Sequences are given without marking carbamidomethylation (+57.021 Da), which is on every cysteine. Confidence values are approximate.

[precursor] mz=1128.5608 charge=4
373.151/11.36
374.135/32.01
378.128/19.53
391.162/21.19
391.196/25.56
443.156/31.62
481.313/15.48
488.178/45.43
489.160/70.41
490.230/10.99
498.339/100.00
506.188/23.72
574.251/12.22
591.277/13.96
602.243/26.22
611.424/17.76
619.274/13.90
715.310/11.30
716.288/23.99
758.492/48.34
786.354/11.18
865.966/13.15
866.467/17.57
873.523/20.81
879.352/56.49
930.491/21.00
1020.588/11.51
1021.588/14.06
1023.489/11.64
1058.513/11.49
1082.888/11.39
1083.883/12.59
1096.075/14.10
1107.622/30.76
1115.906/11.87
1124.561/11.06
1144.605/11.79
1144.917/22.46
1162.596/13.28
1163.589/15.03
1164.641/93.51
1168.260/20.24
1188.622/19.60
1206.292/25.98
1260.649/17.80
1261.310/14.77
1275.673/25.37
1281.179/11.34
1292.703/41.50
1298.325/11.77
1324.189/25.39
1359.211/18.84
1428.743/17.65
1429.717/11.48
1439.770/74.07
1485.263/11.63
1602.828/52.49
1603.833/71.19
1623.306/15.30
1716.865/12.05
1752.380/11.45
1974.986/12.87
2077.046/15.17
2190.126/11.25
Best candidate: QDFDLNYIASVYNNHASAISVLTDEKYFQGSFDFLPIIR, probability 0.99
Modified residues: none; Monoisotopic mass: 4510.2121 Da; Precursor neutral mass: 4510.214 Da
Fragment assignments:
ion	m/z
y4+	498.339
y10+	1164.641
y12+	1439.770
y13+ isotope	1603.833
b4-NH3+	489.160
b7-NH3+	879.352
y13+	1602.828
y6+	758.492
b4-H2O+	488.178
y11+	1292.703
b3-NH3+	374.135
y9+	1107.622
b5-NH3+	602.243
internal-LNY	391.196
y11-NH3+	1275.673
b6-NH3+	716.288
b4+	506.188
b3+	391.162
y15++	930.491
y7+	873.523
y31+++	1168.260
internal-DFD	378.128
y24++	1359.211
y5+	611.424
y14++ isotope	866.467
y4-NH3+	481.313
y28++	1623.306
y8+ isotope	1021.588
a5+	591.277
b5+	619.274
y14++	865.966
y16+	1974.986
y19++	1144.605
y34+++	1298.325
y8+	1020.588
b3-H2O+	373.151
b6-H2O+	715.310
internal-FDLN	490.230

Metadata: The sample derives from Aliivibrio salmonicida LFI1238. Experimental condition: strain: LFI1238; medium: minimal medium with 1% beta-chitin as sole carbon source; time: mid-exponential phase. The protease used was trypsin. Run on Q Exactive, fragmented with HCD.